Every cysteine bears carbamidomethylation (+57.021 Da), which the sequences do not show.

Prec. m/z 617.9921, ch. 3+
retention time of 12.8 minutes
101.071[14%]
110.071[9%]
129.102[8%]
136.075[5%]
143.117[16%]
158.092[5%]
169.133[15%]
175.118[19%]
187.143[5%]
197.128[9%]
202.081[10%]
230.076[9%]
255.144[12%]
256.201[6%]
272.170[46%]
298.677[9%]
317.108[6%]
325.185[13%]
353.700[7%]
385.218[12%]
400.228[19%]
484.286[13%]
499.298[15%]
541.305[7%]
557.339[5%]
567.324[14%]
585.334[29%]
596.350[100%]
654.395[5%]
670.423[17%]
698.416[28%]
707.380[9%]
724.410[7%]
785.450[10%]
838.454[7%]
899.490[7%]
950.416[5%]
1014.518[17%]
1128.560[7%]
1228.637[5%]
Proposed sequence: unidentified

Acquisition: The protease used was trypsin. The instrument in this experiment was Q Exactive HF; ions were fragmented by HCD.